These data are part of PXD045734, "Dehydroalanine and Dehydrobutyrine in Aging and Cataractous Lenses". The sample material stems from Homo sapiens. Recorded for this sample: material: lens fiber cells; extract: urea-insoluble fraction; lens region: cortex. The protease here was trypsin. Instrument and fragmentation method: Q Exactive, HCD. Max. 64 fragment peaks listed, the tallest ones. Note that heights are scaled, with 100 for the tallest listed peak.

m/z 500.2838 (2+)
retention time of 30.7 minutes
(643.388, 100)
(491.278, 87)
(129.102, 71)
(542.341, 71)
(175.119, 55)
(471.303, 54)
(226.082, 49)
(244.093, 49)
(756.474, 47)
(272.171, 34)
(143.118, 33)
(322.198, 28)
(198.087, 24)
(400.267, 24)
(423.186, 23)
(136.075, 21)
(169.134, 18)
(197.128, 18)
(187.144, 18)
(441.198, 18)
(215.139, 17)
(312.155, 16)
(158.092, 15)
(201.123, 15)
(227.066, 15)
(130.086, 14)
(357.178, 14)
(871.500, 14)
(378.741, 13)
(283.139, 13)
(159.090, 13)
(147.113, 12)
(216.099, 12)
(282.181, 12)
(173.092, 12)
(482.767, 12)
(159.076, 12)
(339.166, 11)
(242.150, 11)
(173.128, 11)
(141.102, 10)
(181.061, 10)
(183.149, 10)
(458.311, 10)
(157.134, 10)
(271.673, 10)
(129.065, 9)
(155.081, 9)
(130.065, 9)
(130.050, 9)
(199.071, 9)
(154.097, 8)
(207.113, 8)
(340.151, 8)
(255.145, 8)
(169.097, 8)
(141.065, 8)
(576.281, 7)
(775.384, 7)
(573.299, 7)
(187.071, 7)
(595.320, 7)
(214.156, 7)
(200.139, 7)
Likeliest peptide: QDITAAKPR
Posterior probability: 99%
Lower-ranked matches: none
Modified residues: none
Formula: C42H74N14O14
Calculated mass: 998.5509 Da
Backbone bonds with an ion: 8 of 8
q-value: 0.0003
Protein: Filensin (BFSP1, Q12934)
Location: 354-362
Species: Homo sapiens
Cleavage: one end was not made by the enzyme
Residues whose order the peaks leave open: none
Labelled peaks: 175.119 y1, 272.171 y2, 400.267 y3, 471.303 y4, 542.341 y5, 271.673 y5²⁺, 643.388 y6, 322.198 y6²⁺, 756.474 y7, 378.741 y7²⁺, 871.500 y8, 244.093 b2, 357.178 b3, 158.092 y1-NH3, 255.145 y2-NH3, 226.082 b2-H2O, 227.066 b2-NH3, 339.166 b3-H2O, 340.151 b3-NH3, 441.198 b4-NH3, 216.099 a2, 491.278 precursor-H2O²⁺, 155.081 int(TA-H2O), 173.092 int(TA), 187.144 int(IT-CO), 197.128 int(IT-H2O), 200.139 int(AK), 215.139 int(IT)